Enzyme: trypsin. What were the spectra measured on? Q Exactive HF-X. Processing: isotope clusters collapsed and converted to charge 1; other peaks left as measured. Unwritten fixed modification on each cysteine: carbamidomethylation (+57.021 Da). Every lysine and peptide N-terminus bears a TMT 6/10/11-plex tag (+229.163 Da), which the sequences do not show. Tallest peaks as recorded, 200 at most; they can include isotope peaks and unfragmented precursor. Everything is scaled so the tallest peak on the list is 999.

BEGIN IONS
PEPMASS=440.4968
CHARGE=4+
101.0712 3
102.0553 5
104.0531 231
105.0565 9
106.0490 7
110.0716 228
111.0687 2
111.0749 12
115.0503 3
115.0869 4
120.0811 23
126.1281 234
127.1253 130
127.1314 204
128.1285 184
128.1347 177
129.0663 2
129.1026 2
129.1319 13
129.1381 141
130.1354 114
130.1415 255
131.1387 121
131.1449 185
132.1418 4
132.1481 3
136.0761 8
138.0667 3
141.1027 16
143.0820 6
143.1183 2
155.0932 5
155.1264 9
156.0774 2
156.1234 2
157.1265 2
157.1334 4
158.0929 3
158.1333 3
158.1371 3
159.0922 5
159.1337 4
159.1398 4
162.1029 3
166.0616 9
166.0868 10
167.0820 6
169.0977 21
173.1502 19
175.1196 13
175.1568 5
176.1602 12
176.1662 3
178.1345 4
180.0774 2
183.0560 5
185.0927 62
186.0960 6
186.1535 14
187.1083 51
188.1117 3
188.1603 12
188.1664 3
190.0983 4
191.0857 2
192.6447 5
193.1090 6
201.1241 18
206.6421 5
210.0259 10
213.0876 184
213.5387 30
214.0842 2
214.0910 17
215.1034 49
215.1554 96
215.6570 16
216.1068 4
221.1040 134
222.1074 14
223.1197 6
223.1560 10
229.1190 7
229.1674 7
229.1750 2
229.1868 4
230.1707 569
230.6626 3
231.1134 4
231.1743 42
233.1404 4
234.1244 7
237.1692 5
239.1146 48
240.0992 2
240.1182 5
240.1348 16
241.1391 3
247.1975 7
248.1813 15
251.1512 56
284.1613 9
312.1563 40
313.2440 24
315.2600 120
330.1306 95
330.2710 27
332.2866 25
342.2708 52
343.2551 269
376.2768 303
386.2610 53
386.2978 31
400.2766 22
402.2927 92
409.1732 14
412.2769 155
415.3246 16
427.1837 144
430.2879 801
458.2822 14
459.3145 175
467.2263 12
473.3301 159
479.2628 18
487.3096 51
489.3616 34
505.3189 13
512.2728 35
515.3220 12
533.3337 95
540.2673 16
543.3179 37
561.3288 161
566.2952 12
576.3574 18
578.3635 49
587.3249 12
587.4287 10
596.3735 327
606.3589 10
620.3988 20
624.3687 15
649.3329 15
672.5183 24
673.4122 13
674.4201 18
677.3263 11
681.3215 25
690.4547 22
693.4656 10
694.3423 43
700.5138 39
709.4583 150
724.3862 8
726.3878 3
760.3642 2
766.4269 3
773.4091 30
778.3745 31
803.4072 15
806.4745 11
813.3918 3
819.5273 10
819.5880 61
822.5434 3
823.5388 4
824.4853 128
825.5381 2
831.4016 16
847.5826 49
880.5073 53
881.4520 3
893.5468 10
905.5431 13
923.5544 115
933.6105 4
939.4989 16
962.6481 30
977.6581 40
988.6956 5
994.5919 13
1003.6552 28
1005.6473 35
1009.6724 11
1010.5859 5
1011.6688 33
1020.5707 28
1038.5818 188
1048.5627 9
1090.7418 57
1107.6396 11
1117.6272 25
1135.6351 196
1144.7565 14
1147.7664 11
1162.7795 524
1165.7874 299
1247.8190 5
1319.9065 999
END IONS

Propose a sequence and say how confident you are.
IDGATQSSPAEPK
ID confidence: fairly high, 95%

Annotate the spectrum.
- imm(Q), 101.0712
- imm(E), 102.0553
- tag reporter, 126.1281
- tag reporter, 127.1253
- tag reporter, 127.1314
- tag reporter, 128.1285
- tag reporter, 128.1347
- tag reporter, 129.1319
- tag reporter, 129.1381
- tag reporter, 130.1354
- tag reporter, 130.1415
- tag reporter, 131.1387
- tag reporter, 131.1449
- tag reporter M+1, 132.1418
- tag reporter M+1, 132.1481
- tag ion, 230.1707
- tag ion M+1, 231.1743
- y2(2+), 237.1692
- a1, 315.2600
- b1, 343.2551
- y1, 376.2768
- a2, 430.2879
- b2, 458.2822
- y2, 473.3301
- a3, 487.3096
- y9(2+), 587.3249
- y4, 673.4122

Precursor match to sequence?
theoretical_mz=440.4964; error=+0.9 ppm.

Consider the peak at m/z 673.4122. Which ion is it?
m/z 673.4122 is y4: the last 4 residues (AEPK), charge 1+.

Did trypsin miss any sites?
Missed sites: 0.

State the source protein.
Leucine-rich repeat flightless-interacting protein 1 (LRRFIP1, Q32MZ4), residues 707 to 719.